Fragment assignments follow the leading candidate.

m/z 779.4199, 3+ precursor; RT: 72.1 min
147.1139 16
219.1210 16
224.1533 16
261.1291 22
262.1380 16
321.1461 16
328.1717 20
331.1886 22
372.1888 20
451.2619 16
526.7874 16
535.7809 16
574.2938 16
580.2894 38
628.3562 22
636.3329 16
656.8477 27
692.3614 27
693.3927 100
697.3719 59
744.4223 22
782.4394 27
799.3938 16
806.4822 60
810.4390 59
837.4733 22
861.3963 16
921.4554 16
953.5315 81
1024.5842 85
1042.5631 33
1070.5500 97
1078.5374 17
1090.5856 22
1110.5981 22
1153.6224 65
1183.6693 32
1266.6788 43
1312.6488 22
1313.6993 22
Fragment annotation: y(3)+ (451.2619), y(4)+ (580.2894), y(5)+ (693.3927), y(6)+ (806.4822), y(7)+ (953.5315), y(8)+ (1024.5842), y(9)+ (1153.6224), y(10)+ (1266.6788), b(6)+ (697.3719), b(7)+ (810.4390), b(9)+ (1070.5500), b(9)++ (535.7809), b(10)+ (1183.6693), b(11)+ (1312.6488), b(11)++ (656.8477), b(12)++ (692.3614), y(2)-NH3+ (321.1461), b(9)-H2O++ (526.7874), a(7)+ (782.4394), a(9)+ (1042.5631)
Top hit: LSDRPQLPYLEAFILEIYR
Match confidence: 99%
Mods: none; Monoisotopic mass: 2335.2576 Da; Matched intensity: 71%; Bond coverage: 10 of 18; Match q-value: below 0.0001

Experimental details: Proteolysis: trypsin.